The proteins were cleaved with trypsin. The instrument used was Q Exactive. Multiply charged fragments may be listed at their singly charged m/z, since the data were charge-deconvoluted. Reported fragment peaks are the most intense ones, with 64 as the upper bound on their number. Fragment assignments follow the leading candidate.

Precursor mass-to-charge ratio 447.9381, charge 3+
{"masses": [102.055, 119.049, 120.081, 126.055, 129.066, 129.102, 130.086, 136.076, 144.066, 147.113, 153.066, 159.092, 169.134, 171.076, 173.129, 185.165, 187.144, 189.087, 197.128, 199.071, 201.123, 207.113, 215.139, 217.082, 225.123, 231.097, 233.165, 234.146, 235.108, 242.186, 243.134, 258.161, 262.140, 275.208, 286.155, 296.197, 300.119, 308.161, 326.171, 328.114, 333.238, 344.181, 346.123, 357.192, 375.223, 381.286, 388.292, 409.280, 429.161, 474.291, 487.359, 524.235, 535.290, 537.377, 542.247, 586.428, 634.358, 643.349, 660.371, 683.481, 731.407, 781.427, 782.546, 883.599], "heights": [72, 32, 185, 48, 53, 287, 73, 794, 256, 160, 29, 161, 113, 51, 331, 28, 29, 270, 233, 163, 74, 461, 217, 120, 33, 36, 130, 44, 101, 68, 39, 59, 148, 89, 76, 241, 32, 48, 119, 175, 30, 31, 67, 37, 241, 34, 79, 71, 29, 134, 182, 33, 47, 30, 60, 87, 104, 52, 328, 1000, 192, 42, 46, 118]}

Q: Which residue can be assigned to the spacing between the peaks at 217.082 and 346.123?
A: Gap 129.041: glutamate (E), residue mass 129.043.

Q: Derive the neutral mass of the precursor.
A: 1340.792 Da, which is the difference m/z − 1.00728 multiplied by 3.

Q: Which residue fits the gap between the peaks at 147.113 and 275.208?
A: Peak-to-peak difference 128.095; matches lysine (K), residue mass 128.095.

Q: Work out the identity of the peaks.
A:
| m/z | ion |
|---|---|
| 147.113 | y1 |
| 275.208 | y2 |
| 388.292 | y3 |
| 487.359 | y4 |
| 586.428 | y5 |
| 683.481 | y6 |
| 782.546 | y7 |
| 883.599 | y8 |
| 217.082 | b2 |
| 346.123 | b3 |
| 129.102 | y1-H2O |
| 130.086 | y1-NH3 |
| 199.071 | b2-H2O |
| 328.114 | b3-H2O |
| 542.247 | b5-H2O |
| 189.087 | a2 |
| 296.197 | internal-VPV |
| 326.171 | internal-TEI-H2O |
| 344.181 | internal-TEI |
| 409.280 | internal-PVVL |
| 537.377 | internal-PVVLK |
| 102.055 | E immonium |

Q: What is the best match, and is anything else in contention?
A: DTEITVPVVLKK, 99%

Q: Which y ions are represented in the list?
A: y1, y2, y3, y4, y5, y6, y7 and y8.

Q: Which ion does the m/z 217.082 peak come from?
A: m/z 217.082 is identified as b2, representing the first 2 residues (DT), charge 1+.